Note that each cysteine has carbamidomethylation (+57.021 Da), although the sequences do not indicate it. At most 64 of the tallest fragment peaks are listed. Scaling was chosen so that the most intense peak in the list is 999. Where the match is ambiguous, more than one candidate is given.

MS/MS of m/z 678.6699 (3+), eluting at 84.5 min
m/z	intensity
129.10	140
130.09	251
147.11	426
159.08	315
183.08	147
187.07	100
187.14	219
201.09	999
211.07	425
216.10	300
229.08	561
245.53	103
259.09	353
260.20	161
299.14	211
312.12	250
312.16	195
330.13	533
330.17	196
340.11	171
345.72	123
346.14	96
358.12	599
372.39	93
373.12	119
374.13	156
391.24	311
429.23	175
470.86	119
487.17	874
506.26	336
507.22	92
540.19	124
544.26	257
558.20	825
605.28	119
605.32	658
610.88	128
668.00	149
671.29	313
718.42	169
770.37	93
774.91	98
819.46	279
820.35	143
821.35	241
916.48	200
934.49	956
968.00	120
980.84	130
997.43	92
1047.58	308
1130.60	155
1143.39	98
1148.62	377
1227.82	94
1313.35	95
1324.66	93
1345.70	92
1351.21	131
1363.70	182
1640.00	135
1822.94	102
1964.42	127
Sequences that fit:
1. [+42.0106]-DAEEAISQTIDTIVDMIK, probability 99%
Mods: acetylation on the N-terminus
Chemical formula: C86H144N20O34S
Bonds covered: 14 of 17
Assignments:
mz,ion
201.09,a2
934.49,y8
487.17,b4
558.20,b5
358.12,b3
229.08,b2
330.13,a3
147.11,y1
211.07,b2-H2O
1148.62,y10
259.09,int(EE)
506.26,y4
671.29,b6
391.24,y3
1047.58,y9
216.10,int(SQ)
819.46,y7
130.09,y1-NH3
916.48,y8-H2O
330.17,int(TID)
312.16,int(TID-H2O)
1363.70,y12
429.23,int(DTIV)
340.11,b3-H2O
718.42,y6
260.20,y2
129.10,y1-H2O
540.19,b5-H2O
346.14,int(VDM)
1345.70,y12-H2O

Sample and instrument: Biological source: Homo sapiens. The peptides come from proteins digested with trypsin. These are HCD spectra.